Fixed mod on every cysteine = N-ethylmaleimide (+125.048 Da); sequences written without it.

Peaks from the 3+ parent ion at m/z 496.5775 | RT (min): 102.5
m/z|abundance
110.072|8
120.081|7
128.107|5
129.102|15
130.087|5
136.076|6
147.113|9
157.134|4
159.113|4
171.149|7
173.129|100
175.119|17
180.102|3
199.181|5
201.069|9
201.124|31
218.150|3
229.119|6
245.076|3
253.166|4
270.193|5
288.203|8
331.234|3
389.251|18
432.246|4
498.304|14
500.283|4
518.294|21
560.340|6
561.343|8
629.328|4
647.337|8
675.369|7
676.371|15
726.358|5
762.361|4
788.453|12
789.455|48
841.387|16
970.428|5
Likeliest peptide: LRVECDEETLR
Probability: 0.99
Other contenders: none close
Modified residues: only the fixed ones
Elemental formula: C61H102N18O23S
Calculated mass: 1486.7086 Da
Precursor error: +1.4 ppm
Share of listed intensity explained: 28%
Backbone bonds with an ion: 8 of 10
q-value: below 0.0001
Residues whose order the peaks leave open: L1-R2, V3-E4
Peak annotations:
mz,ion
175.119,y1
253.166,b2-17
270.193,b2
288.203,y2
389.251,y3
498.304,b4
500.283,y4-18
518.294,y4
629.328,y5-18
647.337,y5
726.358,b5
762.361,y6
841.387,b6
970.428,b7

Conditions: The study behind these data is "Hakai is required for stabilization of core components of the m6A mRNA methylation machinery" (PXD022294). Sample origin: Drosophila melanogaster. Conditions of this sample: strain: S2R+; material: cells; genotype: control knockdown (lacZ dsRNA). The digesting enzyme was trypsin. For these measurements the instrument was Q Exactive Plus and fragmentation was done by HCD.